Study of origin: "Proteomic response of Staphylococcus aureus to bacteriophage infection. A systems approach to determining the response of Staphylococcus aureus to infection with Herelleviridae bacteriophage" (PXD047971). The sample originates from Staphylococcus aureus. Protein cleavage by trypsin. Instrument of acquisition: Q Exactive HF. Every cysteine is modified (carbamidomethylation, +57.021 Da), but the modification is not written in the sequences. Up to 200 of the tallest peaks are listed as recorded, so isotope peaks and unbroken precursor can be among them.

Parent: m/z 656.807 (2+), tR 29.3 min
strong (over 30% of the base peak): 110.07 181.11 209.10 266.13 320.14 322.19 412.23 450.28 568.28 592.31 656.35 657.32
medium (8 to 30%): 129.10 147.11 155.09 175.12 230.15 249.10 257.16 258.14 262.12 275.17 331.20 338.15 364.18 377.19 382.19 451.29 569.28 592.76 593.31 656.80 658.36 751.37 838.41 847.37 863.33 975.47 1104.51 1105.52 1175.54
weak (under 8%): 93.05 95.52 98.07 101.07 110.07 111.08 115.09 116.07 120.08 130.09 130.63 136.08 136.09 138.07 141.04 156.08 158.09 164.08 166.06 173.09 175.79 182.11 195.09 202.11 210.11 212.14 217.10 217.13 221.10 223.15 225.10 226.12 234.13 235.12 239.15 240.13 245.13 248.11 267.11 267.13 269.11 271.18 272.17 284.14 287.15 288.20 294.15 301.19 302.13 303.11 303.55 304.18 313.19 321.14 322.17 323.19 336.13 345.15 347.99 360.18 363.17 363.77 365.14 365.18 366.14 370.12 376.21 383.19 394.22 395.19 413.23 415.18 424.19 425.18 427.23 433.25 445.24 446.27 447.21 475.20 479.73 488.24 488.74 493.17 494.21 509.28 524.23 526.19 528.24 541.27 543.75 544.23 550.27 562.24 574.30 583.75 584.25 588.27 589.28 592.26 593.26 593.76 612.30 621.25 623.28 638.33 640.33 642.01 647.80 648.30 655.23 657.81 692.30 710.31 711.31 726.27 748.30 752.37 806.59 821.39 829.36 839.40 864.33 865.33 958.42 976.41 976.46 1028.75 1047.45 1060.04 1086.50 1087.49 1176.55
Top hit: unknown
Observed mass: 1311.599 Da